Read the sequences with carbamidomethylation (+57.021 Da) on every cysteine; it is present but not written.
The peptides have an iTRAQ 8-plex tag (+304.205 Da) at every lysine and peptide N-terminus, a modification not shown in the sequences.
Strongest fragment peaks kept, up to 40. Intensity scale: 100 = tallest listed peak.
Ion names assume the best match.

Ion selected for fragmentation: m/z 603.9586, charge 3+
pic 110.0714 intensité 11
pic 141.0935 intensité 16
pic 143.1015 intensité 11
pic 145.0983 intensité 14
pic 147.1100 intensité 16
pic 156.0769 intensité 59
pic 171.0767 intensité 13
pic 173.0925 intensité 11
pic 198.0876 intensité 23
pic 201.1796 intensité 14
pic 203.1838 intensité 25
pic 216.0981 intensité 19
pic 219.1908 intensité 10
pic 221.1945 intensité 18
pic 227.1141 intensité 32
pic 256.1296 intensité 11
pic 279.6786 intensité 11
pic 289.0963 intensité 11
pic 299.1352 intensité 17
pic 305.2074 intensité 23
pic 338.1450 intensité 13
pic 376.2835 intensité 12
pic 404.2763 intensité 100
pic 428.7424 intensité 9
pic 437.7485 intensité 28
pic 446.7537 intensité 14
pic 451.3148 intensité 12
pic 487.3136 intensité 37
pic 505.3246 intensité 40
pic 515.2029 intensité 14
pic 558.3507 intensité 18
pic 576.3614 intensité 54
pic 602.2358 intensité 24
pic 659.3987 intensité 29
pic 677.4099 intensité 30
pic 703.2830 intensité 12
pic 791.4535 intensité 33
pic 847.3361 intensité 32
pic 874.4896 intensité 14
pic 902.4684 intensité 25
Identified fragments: 156.0769 [y1], 227.1141 [y2], 515.2029 [y4], 602.2358 [y5], 703.2830 [y6], 847.3361 [y8], 404.2763 [b1], 505.3246 [b2], 576.3614 [b3], 677.4099 [b4], 791.4535 [b5], 338.1450 [y3-NH3], 487.3136 [b2-H2O], 558.3507 [b3-H2O], 659.3987 [b4-H2O], 874.4896 [b6-H2O], 376.2835 [a1], 145.0983 [int TA-CO], 173.0925 [int TA], 198.0876 [int TN-H2O], 216.0981 [int TN], 289.0963 [int CQ], 110.0714 [imm(H)]
Suggested sequence: VTATNTAGSTSCQAH
Certainty: 0.99
Elemental formula: C65[13C]7H120N23[15N]O28S; Mass error: -5.0 ppm; Share of listed intensity explained: 70%; Bond coverage: 11 of 14; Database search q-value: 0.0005; Residues the ladder does not order: T6-A7, G8-S9, C12-Q13

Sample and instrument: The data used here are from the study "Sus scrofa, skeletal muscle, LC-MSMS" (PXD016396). Organism(s): Sus scrofa domesticus. Recorded for this sample: run type: fraction series; strain: Duroc x Landrace x Large White crossbred; material: longissimus dorsi skeletal muscle; multiplexed diets: control (1.31% lysine), lysine deficiency (0.83% lysine), lysine rescue, pooled reference; fraction: 10. Protease used: trypsin. Note that the data were acquired on Orbitrap Fusion with HCD fragmentation.